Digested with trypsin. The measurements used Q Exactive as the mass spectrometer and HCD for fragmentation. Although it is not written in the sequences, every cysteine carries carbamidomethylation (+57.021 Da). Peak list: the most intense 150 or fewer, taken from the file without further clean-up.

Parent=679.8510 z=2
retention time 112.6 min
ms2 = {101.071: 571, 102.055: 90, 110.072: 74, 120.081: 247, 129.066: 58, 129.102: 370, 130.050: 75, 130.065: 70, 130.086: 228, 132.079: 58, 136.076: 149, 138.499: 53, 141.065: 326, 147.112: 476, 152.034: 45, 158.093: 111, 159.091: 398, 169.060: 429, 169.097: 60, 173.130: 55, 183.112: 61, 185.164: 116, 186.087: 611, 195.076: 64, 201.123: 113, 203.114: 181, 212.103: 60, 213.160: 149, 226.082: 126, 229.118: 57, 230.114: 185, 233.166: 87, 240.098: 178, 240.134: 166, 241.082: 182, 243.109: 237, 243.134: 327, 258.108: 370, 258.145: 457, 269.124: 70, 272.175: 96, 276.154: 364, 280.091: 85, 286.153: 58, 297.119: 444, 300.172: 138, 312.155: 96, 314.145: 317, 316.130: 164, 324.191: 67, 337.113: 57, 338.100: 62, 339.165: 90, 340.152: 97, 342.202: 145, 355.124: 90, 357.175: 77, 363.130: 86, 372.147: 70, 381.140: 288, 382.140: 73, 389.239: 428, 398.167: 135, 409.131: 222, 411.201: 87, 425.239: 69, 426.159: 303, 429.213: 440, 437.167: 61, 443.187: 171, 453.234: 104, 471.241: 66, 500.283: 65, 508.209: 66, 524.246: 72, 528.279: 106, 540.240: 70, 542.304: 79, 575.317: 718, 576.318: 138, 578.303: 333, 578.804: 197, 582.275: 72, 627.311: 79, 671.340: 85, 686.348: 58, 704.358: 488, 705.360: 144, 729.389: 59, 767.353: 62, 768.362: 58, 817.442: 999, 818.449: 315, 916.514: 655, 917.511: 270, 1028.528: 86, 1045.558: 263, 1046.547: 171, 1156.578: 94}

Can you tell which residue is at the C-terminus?
Lysine (K)

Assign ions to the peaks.
y1 +K 147.112
y2 +E 276.154
y3 +L 389.239
y4 +W 575.317
y5 +E 704.358
y6 +L 817.442
y7 +V 916.514
y8 +E 1045.558
b2 +AN 186.087
b3 +Q 314.145
b4 +E 443.187
y1-H2O 129.102
y1-NH3 130.086
y2-H2O 258.145
y5-H2O 686.348
y8-NH3 1028.528
y9-NH3 1156.578
y9-H2O^2+ 578.303
b2-NH3 169.060
b3-NH3 297.119
b4-NH3 426.159
b5-H2O 524.246
b7-NH3 767.353
a2 158.093
a3 286.153
precursor-NH3^2+ 671.340
int VL-CO 185.164
int EV-CO 201.123
int VL 213.160
int EV 229.118
int QE-CO 230.114
int QE-H2O 240.098
int NQ 243.109
int LE 243.134
int QE 258.108
int WL-CO 272.175
int WL 300.172
int EW 316.130
int EVL-H2O 324.191
int QEV-H2O 339.165
int EVL 342.202
int QEV 357.175
int NQE 372.147
int LEW-H2O 411.201
int LEW 429.213
int EVLE 471.241
int VLEW 528.279
imm Q 101.071
imm E 102.055
imm W 159.091
y4 iso1 576.318
y9-H2O^2+ iso1 578.804
y5 iso1 705.360
b7-NH3 iso1 768.362
y6 iso1 818.449
y7 iso1 917.511

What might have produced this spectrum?
ANQEVLEWLEK
Confidence: 0.99

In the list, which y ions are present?
y1, y2, y3, y4, y5, y6, y7 and y8.